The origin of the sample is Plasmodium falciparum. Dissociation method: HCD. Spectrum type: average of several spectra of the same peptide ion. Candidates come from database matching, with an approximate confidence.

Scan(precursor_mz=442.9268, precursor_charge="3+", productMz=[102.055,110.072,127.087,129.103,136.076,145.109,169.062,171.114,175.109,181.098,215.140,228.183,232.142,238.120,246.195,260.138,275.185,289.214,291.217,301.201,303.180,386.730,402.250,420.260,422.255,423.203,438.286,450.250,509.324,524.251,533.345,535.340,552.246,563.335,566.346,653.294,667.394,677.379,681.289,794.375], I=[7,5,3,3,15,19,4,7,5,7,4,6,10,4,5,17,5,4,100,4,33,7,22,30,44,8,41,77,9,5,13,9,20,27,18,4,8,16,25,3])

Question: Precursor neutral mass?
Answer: 1325.759 Da = 3 × (m/z − 1.00728).

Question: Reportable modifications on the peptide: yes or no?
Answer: Yes. To be listed: an iTRAQ 4-plex tag on the N-terminus and an iTRAQ 4-plex tag on K10.

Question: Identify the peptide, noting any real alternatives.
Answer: [iTRAQ4plex]-SAFLPTGAFK[iTRAQ4plex] - confident, 99%

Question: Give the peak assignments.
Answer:
291.217	y1+ +K[iTRAQ4plex]
438.286	y2+ +F
509.324	y3+ +A
566.346	y4+ +G
667.394	y5+ +T
232.142	b1+ +[iTRAQ4plex]-S
303.180	b2+ +A
450.250	b3+ +F
563.335	b4+ +L
275.185	a2+
422.255	a3+
535.340	a4+
145.109	intact tag

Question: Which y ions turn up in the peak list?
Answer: y1, y2, y3, y4 and y5.

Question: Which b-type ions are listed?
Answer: b1, b2, b3 and b4.